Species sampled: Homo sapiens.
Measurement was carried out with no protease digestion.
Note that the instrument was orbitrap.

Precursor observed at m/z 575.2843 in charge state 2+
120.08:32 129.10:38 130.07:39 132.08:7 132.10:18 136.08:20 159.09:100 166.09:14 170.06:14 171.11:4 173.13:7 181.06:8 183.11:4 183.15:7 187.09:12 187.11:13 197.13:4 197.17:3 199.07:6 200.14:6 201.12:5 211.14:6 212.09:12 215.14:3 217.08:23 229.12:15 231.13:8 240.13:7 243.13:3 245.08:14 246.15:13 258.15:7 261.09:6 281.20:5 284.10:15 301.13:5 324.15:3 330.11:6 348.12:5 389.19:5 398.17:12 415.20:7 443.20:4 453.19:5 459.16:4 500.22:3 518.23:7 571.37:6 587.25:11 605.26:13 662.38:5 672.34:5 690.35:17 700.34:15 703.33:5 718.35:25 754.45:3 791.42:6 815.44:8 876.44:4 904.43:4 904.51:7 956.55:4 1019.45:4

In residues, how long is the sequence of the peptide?
Its length is 9 residues.

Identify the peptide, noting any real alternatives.
KEMESIWNL, 99%

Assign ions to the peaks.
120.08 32 unassigned
129.10 38 unassigned
130.07 39 unassigned
132.08 7 unassigned
132.10 18 y1+
136.08 20 unassigned
159.09 100 imm(W)
166.09 14 unassigned
170.06 14 unassigned
171.11 4 unassigned
173.13 7 unassigned
181.06 8 unassigned
183.11 4 unassigned
183.15 7 unassigned
187.09 12 unassigned
187.11 13 unassigned
197.13 4 unassigned
197.17 3 unassigned
199.07 6 unassigned
200.14 6 unassigned
201.12 5 unassigned
211.14 6 unassigned
212.09 12 unassigned
215.14 3 unassigned
217.08 23 unassigned
229.12 15 y2-NH3+
231.13 8 unassigned
240.13 7 b2-H2O+
243.13 3 unassigned
245.08 14 unassigned
246.15 13 y2+
258.15 7 b2+
261.09 6 unassigned
281.20 5 unassigned
284.10 15 unassigned
301.13 5 unassigned
324.15 3 unassigned
330.11 6 internal MES-H2O
348.12 5 internal MES
389.19 5 b3+
398.17 12 unassigned
415.20 7 y3-NH3+
443.20 4 unassigned
453.19 5 unassigned
459.16 4 unassigned
500.22 3 b4-H2O+
518.23 7 b4+
571.37 6 unassigned
587.25 11 b5-H2O+
605.26 13 b5+
662.38 5 unassigned
672.34 5 unassigned
690.35 17 a6+
700.34 15 b6-H2O+
703.33 5 unassigned
718.35 25 b6+
754.45 3 unassigned
791.42 6 unassigned
815.44 8 unassigned
876.44 4 unassigned
904.43 4 b7+
904.51 7 unassigned
956.55 4 unassigned
1019.45 4 unassigned

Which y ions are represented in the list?
y1 and y2.

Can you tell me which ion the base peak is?
That's imm(W) at m/z 159.09, in other words the immonium ion of tryptophan.